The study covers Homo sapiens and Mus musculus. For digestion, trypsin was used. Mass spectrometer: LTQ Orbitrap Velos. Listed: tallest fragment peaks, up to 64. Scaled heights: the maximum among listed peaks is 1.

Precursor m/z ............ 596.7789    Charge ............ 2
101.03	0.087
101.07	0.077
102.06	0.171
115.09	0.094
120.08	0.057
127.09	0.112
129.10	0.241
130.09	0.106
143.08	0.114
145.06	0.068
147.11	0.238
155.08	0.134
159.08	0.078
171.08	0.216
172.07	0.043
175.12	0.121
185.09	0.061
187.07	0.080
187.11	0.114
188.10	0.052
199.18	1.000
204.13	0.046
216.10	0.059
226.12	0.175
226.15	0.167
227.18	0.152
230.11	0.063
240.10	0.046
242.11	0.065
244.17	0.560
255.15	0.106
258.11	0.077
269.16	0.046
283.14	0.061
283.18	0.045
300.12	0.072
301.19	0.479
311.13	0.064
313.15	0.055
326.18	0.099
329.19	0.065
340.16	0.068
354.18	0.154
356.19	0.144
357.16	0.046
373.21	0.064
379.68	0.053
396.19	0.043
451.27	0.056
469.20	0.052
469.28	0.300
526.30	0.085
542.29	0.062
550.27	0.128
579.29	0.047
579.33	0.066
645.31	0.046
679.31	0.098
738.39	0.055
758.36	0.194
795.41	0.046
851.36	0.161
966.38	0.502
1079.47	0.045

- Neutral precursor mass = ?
  That works out to 1191.543 Da: (m/z − 1.00728) × 2.

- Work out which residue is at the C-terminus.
  Lysine, symbol K.

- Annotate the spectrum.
  * 199.18 = a2
* 966.38 = y9
* 129.10 = y1-H2O
* 147.11 = y1
* 102.06 = immonium E
* 851.36 = y8
* 227.18 = b2
* 550.27 = y5
* 130.09 = y1-NH3
* 679.31 = y6
* 1079.47 = y10

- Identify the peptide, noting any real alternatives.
  LIDGDEGSC(cam)VK (0.99)

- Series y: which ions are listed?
  y1, y5, y6, y8, y9 and y10.

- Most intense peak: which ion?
  The identity of the m/z 199.18 peak is a2: the first 2 residues (LI), charge 1+, minus CO.

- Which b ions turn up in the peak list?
  b2.